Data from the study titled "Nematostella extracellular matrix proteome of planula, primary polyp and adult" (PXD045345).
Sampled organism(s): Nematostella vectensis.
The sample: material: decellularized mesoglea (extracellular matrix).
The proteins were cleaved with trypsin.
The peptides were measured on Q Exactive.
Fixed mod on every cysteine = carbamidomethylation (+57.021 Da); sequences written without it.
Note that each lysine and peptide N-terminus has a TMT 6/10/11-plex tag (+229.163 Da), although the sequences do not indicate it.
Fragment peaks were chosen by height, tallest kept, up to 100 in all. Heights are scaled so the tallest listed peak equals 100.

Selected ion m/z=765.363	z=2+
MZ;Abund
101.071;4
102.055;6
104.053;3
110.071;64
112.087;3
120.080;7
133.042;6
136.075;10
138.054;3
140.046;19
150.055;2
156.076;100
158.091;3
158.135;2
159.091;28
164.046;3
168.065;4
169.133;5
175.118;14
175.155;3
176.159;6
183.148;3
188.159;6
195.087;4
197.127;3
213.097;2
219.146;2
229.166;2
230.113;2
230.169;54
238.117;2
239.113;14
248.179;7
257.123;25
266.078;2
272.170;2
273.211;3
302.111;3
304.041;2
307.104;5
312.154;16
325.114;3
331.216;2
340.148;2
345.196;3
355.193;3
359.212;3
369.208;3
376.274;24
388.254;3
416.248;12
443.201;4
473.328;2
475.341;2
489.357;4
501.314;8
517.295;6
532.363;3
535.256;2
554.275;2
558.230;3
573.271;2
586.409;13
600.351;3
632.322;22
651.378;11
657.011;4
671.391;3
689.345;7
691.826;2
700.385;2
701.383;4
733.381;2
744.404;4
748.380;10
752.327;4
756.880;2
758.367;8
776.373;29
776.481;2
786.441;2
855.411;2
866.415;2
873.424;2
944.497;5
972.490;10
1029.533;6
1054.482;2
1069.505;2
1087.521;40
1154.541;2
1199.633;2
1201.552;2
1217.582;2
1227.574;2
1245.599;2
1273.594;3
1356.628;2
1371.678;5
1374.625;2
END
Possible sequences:
- WTDGSPVDWTH (confidence 0.99)
PTMs: only the fixed ones; Theoretical neutral mass: 1528.7149 Da; Share of listed intensity explained: 62%; Bonds covered: 10 of 10; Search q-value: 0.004; Protein: Macrophage mannose receptor 1-like (NEMVEDRAFT_v1g238062, A7RGE1); Protein positions: 1162-1172; Observed mass: 1528.711 Da
Assignments:
156.076 y1+
257.123 y2+
443.201 y3+
558.230 y4+
416.248 b1+
517.295 b2+
632.322 b3+
689.345 b4+
776.373 b5+
873.424 b6+
972.490 b7+
1087.521 b8+
1273.594 b9+
239.113 y2-H2O+
758.367 b5-H2O+
855.411 b6-H2O+
1069.505 b8-H2O+
1356.628 b10-H2O+
388.254 a1+
748.380 a5+
944.497 a7+
1245.599 a9+
169.133 PV-CO internal
197.127 PV internal
302.111 DW internal
312.154 PVD internal
110.071 imm(H)
159.091 imm(W)
230.169 cleaved tag